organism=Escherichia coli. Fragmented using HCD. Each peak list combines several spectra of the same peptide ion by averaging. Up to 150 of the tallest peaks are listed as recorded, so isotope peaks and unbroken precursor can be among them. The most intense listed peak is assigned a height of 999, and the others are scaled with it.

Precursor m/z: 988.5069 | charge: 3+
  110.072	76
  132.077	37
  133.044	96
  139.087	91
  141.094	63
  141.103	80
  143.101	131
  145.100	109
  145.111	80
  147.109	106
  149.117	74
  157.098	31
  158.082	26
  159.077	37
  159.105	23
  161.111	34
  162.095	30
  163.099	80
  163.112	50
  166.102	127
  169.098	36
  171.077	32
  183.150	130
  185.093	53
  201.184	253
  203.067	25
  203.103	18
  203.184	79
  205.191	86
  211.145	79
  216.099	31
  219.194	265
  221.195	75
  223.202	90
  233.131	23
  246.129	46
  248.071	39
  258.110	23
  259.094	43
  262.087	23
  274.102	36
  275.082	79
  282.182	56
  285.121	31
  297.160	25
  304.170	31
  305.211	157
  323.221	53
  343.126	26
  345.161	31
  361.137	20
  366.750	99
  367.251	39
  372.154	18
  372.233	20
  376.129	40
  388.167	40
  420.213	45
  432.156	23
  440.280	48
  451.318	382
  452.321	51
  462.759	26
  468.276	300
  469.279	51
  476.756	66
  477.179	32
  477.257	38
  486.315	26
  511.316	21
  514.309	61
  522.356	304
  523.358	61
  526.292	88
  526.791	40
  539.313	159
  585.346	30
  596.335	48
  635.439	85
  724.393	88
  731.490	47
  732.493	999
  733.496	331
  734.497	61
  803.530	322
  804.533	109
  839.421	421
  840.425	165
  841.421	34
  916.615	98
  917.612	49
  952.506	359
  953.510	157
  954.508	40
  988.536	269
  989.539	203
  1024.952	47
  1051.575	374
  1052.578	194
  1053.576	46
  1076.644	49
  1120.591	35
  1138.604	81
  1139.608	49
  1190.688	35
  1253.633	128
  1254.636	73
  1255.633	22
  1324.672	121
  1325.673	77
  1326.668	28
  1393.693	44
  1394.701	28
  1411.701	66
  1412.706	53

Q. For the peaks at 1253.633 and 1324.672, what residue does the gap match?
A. The gap equals 71.039 and corresponds to alanine (A), which has a residue mass of 71.037.

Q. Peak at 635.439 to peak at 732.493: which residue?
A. The two peaks differ by 97.054; this matches proline (P), residue mass 97.053.

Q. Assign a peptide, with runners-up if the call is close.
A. [iTRAQ8plex]-YAGQDIVSN[Deamidated]ASC[Carbamidomethyl]TTNC[Carbamidomethyl]LAPLAK[iTRAQ8plex]
Match confidence: 0.99
Other candidates: none in contention

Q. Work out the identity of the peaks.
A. y1+ (451.318); y2+ (522.356); y3+ (635.439); y4+ (732.493); y4++ (366.750); y5+ (803.530); y6+ (916.615); y7+ (1076.644); y8+ (1190.688); b1+ (468.276); b2+ (539.313); b3+ (596.335); b4+ (724.393); b5+ (839.421); b6+ (952.506); b7+ (1051.575); b8+ (1138.604); b9+ (1253.633); b10+ (1324.672); b11+ (1411.701); b11-H2O+ (1393.693); a1+ (440.280); a2+ (511.316); int(AP-CO) (141.103); int(AS) (159.077); int(AP) (169.098); int(PL-CO) (183.150); int(TT-H2O) (185.093); int(SN[Deamidated]) (203.067); int(TT) (203.103); int(PL) (211.145); int(TN) (216.099); int(SC[Carbamidomethyl]) (248.071); int(C[Carbamidomethyl]T) (262.087); int(SN[Deamidated]A) (274.102); int(NC[Carbamidomethyl]) (275.082); int(LAP) (282.182); int(C[Carbamidomethyl]LA) (345.161); int(SN[Deamidated]AS) (361.137); int(AGQD) (372.154); int(TNC[Carbamidomethyl]) (376.129); int(NC[Carbamidomethyl]L) (388.167); int(C[Carbamidomethyl]TTN) (477.179); imm(C(cam)) (133.044); tag ion (305.211); y4++ iso1 (367.251); y1+ iso1 (452.321); b1+ iso1 (469.279); y2+ iso1 (523.358); y4+ iso1 (733.496); y4+ iso2 (734.497); y5+ iso1 (804.533); b5+ iso1 (840.425); b5+ iso2 (841.421); y6+ iso1 (917.612); b6+ iso1 (953.510); b6+ iso2 (954.508); b7+ iso1 (1052.578); b7+ iso2 (1053.576); b8+ iso1 (1139.608); b9+ iso1 (1254.636); b9+ iso2 (1255.633); b10+ iso1 (1325.673); b10+ iso2 (1326.668); b11-H2O+ iso1 (1394.701); b11+ iso1 (1412.706)

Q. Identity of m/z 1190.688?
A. The peak at m/z 1190.688 belongs to y8+, i.e. the last 8 residues (NCLAPLAK), charge 1+.

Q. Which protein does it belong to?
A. Glyceraldehyde-3-phosphate dehydrogenase A (gapA, P0A9B2), residues 139 to 160.

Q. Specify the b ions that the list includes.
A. b1, b2, b3, b4, b5, b6, b7, b8, b9, b10 and b11.